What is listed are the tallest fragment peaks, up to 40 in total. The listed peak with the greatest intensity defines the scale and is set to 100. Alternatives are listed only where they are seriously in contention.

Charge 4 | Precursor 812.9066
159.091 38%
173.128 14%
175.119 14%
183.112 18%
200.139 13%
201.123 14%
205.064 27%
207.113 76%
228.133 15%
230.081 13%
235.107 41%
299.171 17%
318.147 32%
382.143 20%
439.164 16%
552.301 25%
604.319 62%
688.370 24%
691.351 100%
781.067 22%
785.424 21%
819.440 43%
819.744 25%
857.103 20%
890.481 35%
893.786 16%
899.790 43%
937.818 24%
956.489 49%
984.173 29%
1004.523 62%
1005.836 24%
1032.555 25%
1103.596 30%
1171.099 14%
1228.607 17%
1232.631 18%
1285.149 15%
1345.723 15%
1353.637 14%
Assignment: AYM[+15.9949]GLQIDYDLRGDYILEVNAKSPFGQR
Confidence: secure, 99%
Elemental formula: C145H222N38O45S
Theoretical neutral mass: 3247.5972 Da
Neutral mass: 3247.597 Da
Fragment ions:
- y6, 691.351
- a2, 207.113
- y5, 604.319
- y9, 1004.523
- y25+++, 956.489
- y7, 819.440
- y23+++, 899.790
- b2, 235.107
- y8, 890.481
- b3-CH4SO, 318.147
- y10, 1103.596
- int M[+15.9949]G, 205.064
- y10++, 552.301
- y18+++, 688.370
- y20+++, 781.067
- y22+++, 857.103
- b3, 382.143
- y11, 1232.631
- int GLQ, 299.171
- y21++, 1228.607
- b4, 439.164
- y22++, 1285.149
- y12, 1345.723
- y20++, 1171.099
- y1, 175.119
- int AK, 200.139

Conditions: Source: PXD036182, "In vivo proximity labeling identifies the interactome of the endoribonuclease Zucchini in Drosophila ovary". The sample comes from Drosophila melanogaster. Sample conditions: material: ovary; extract: streptavidin-enriched biotinylated peptides. Proteolysis was carried out with trypsin. Acquisition details: instrument Orbitrap Eclipse, fragmentation HCD.